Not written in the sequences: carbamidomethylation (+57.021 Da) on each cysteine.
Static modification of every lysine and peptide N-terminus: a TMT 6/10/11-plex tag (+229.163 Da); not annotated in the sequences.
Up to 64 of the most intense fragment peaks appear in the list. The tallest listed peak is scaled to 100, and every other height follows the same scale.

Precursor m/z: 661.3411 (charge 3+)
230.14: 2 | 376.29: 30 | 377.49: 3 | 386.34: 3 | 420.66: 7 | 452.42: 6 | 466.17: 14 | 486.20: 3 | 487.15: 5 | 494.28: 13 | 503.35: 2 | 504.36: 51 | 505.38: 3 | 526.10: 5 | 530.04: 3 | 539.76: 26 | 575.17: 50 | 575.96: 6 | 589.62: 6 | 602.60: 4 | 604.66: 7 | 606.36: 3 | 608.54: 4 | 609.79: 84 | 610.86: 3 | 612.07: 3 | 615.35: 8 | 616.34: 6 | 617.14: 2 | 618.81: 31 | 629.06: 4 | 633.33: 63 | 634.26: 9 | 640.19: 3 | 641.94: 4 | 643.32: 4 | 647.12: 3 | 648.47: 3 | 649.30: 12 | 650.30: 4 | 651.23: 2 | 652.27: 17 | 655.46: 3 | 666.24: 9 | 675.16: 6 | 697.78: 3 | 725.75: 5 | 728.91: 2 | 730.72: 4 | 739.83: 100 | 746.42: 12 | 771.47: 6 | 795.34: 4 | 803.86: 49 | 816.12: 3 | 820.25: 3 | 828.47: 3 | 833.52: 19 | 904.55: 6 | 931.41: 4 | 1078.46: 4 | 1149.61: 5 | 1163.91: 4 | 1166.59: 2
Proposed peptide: HMCLCFASLEQK - 99%
Mods: only the fixed ones | Molecular formula: C80[13C]8H142N20[15N]2O23S3 | Calculated monoisotopic mass: 1980.9989 Da | Error: +1.3 ppm | Bonds covered: 8 of 11 | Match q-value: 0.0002 | From protein: Pre-mRNA-splicing factor SYF1 (PAPYR_5977, A0ABQ8ULS6) | Residues: 639-650 | Order not shown by the fragments: H1-L4
Fragment annotation: 376.29: y1, 466.17: b5++, 504.36: y2, 505.38: y2 13C, 539.76: b6++, 575.17: b7++, 606.36: y8++, 609.79: b8-H2O++, 615.35: y3-H2O, 618.81: b8++, 633.33: y3, 634.26: y3 13C, 666.24: b9-H2O++, 739.83: b10++, 746.42: y4, 771.47: b4, 803.86: b11++, 833.52: y5, 904.55: y6, 931.41: b5, 1078.46: b6, 1149.61: b7

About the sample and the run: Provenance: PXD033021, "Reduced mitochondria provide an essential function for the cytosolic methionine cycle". The sample was obtained from Paratrimastix pyriformis. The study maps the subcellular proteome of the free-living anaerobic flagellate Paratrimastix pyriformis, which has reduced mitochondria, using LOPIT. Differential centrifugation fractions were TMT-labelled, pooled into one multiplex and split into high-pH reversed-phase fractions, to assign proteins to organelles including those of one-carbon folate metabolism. Experimental condition: material: cells; tmt channels: differential centrifugation subcellular fractions (LOPIT). The peptides result from digestion with trypsin. MS2 spectra: CID, acquired on Orbitrap Fusion. Fragment m/z values are accurate only to about 0.5.